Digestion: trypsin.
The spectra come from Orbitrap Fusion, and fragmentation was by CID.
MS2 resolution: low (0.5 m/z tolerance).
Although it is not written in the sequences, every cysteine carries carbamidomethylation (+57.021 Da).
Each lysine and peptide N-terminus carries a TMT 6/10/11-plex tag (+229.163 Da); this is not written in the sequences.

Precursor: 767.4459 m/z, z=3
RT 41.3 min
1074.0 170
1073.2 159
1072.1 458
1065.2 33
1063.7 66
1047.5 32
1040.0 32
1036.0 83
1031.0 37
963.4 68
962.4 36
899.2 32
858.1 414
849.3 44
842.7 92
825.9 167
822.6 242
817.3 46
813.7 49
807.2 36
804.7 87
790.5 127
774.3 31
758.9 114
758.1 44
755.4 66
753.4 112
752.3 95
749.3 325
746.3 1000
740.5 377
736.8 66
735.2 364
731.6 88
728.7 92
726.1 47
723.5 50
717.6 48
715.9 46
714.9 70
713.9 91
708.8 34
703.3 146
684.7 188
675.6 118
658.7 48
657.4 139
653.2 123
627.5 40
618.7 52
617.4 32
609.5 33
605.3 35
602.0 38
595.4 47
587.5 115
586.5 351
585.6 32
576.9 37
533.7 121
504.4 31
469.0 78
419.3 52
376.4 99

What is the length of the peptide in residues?
It has 14 residues.

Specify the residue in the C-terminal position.
K = lysine.

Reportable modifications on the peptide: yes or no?
Yes, namely oxidation on M10.

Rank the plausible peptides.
{"KHLVESTNEM[Oxidation]APLK": "very high, 99%"}

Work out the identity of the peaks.
mz,ion
376.4,y1
586.5,y3
657.4,y4
804.7,y5
1047.5,y7
533.7,b5^2
627.5,b7^2
684.7,b8^2
749.3,b9^2
822.6,b10^2
858.1,b11^2
675.6,b8-18^2

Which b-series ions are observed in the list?
b5, b7, b8, b9, b10 and b11.

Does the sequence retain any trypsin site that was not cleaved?
No cut occurred after K1, so the count is 1.